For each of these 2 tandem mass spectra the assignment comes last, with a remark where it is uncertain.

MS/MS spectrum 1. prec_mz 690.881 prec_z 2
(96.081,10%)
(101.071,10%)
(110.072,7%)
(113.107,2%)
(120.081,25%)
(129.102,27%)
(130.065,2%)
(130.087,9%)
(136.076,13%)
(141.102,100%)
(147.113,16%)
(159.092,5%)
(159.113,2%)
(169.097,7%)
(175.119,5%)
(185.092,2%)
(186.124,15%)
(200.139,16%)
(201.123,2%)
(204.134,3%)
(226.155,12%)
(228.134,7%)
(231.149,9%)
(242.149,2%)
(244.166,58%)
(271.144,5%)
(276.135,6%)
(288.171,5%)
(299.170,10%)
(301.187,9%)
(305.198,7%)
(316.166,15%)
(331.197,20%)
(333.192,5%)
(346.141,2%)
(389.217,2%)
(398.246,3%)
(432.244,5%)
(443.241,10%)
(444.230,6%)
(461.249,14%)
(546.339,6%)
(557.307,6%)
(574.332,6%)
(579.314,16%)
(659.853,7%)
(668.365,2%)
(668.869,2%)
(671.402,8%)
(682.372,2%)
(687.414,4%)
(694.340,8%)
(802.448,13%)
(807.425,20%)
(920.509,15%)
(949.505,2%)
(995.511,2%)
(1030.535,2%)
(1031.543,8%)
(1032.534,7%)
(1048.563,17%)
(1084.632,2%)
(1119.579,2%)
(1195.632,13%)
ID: [Carbamidomethyl]-KFQILDFTSPK (very likely, 85%); or K[Carbamidomethyl]FQILDFTSPK (long shot, 5%)
The fragments leave the site open.
PTMs: carbamidomethylation on the N-terminus
Calculated monoisotopic mass: 1379.7449 Da
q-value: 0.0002
Species: Homo sapiens
Peak assignments (top candidate):
(96.081,10%) <unassigned>
(101.071,10%) <imm Q>
(110.072,7%) <unassigned>
(113.107,2%) <unassigned>
(120.081,25%) <imm F>
(129.102,27%) <y1-H2O>
(130.065,2%) <unassigned>
(130.087,9%) <y1-NH3>
(136.076,13%) <unassigned>
(141.102,100%) <unassigned>
(147.113,16%) <y1>
(159.092,5%) <unassigned>
(159.113,2%) <unassigned>
(169.097,7%) <unassigned>
(175.119,5%) <unassigned>
(185.092,2%) <internal SP>
(186.124,15%) <b1>
(200.139,16%) <unassigned>
(201.123,2%) <unassigned>
(204.134,3%) <unassigned>
(226.155,12%) <y2-H2O>
(228.134,7%) <unassigned>
(231.149,9%) <unassigned>
(242.149,2%) <internal QI>
(244.166,58%) <y2>
(271.144,5%) <unassigned>
(276.135,6%) <internal FQ>
(288.171,5%) <unassigned>
(299.170,10%) <unassigned>
(301.187,9%) <unassigned>
(305.198,7%) <a2>
(316.166,15%) <b2-NH3>
(331.197,20%) <y3>
(333.192,5%) <b2>
(346.141,2%) <unassigned>
(389.217,2%) <internal FQI>
(398.246,3%) <unassigned>
(432.244,5%) <y4>
(443.241,10%) <b3-H2O>
(444.230,6%) <unassigned>
(461.249,14%) <b3>
(546.339,6%) <a4>
(557.307,6%) <b4-NH3>
(574.332,6%) <b4>
(579.314,16%) <y5>
(659.853,7%) <unassigned>
(668.365,2%) <unassigned>
(668.869,2%) <unassigned>
(671.402,8%) <unassigned>
(682.372,2%) <precursor-NH3++>
(687.414,4%) <b5>
(694.340,8%) <y6>
(802.448,13%) <b6>
(807.425,20%) <y7>
(920.509,15%) <y8>
(949.505,2%) <b7>
(995.511,2%) <unassigned>
(1030.535,2%) <unassigned>
(1031.543,8%) <y9-NH3>
(1032.534,7%) <unassigned>
(1048.563,17%) <y9>
(1084.632,2%) <unassigned>
(1119.579,2%) <b9-H2O>
(1195.632,13%) <y10>

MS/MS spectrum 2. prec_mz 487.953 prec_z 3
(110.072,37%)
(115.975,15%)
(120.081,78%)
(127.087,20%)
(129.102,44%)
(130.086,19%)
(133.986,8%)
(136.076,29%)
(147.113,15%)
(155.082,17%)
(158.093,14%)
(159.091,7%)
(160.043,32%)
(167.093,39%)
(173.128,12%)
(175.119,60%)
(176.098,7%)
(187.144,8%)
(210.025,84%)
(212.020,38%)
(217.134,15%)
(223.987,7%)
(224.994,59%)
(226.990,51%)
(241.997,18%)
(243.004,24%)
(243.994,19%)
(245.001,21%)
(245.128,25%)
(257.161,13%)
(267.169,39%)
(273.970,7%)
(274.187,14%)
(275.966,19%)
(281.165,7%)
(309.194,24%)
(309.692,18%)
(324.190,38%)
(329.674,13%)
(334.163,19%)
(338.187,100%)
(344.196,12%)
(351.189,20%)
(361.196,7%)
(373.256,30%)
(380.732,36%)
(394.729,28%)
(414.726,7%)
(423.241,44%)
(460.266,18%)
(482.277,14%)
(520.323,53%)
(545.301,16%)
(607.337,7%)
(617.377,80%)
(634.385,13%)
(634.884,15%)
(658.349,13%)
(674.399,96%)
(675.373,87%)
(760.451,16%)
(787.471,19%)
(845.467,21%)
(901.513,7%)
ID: [Carbamidomethyl]-HRPLNLGPFVVR (likely, 65%); or H[Carbamidomethyl]RPLNLGPFVVR (long shot, 20%)
The fragments leave the site open.
Species: Homo sapiens
Peak assignments (top candidate):
(110.072,37%) <imm H>
(115.975,15%) <unassigned>
(120.081,78%) <imm F>
(127.087,20%) <internal GP-CO>
(129.102,44%) <unassigned>
(130.086,19%) <unassigned>
(133.986,8%) <unassigned>
(136.076,29%) <unassigned>
(147.113,15%) <unassigned>
(155.082,17%) <internal GP>
(158.093,14%) <y1-NH3>
(159.091,7%) <unassigned>
(160.043,32%) <unassigned>
(167.093,39%) <a1>
(173.128,12%) <unassigned>
(175.119,60%) <y1>
(176.098,7%) <b2++>
(187.144,8%) <unassigned>
(210.025,84%) <unassigned>
(212.020,38%) <unassigned>
(217.134,15%) <internal PF-CO>
(223.987,7%) <unassigned>
(224.994,59%) <unassigned>
(226.990,51%) <unassigned>
(241.997,18%) <unassigned>
(243.004,24%) <unassigned>
(243.994,19%) <unassigned>
(245.001,21%) <unassigned>
(245.128,25%) <internal PF>
(257.161,13%) <y2-NH3>
(267.169,39%) <unassigned>
(273.970,7%) <unassigned>
(274.187,14%) <y2>
(275.966,19%) <unassigned>
(281.165,7%) <b4++>
(309.194,24%) <y5++>
(309.692,18%) <unassigned>
(324.190,38%) <unassigned>
(329.674,13%) <b5-NH3++>
(334.163,19%) <b2-NH3>
(338.187,100%) <b5++>
(344.196,12%) <internal PFV>
(351.189,20%) <b2>
(361.196,7%) <unassigned>
(373.256,30%) <y3>
(380.732,36%) <unassigned>
(394.729,28%) <b6++>
(414.726,7%) <b7-NH3++>
(423.241,44%) <b7++>
(460.266,18%) <unassigned>
(482.277,14%) <precursor-NH3+++>
(520.323,53%) <y4>
(545.301,16%) <b9++>
(607.337,7%) <unassigned>
(617.377,80%) <y5>
(634.385,13%) <y11++>
(634.884,15%) <y11++ 13C>
(658.349,13%) <unassigned>
(674.399,96%) <y6>
(675.373,87%) <b5>
(760.451,16%) <unassigned>
(787.471,19%) <unassigned>
(845.467,21%) <b7>
(901.513,7%) <unassigned>

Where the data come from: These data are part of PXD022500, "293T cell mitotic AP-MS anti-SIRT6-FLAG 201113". The analysed material came from Homo sapiens. The study asks how SIRT6 and the anaphase-promoting complex (APC/C) regulate each other during mitosis. HEK293T cells stably expressing FLAG-tagged SIRT6 or an empty vector were arrested in mitosis with paclitaxel, and anti-FLAG immunoprecipitates were analysed by affinity purification mass spectrometry to find SIRT6 interaction partners. Recorded for this sample: strain: HEK293T; material: cells; treatment: paclitaxel (mitotic arrest); time: mitosis; medium: DMEM with 10% fetal bovine serum; extract: anti-FLAG immunoprecipitation, in-gel digest. Protein cleavage by trypsin. Data were collected with HCD fragmentation on Q Exactive HF.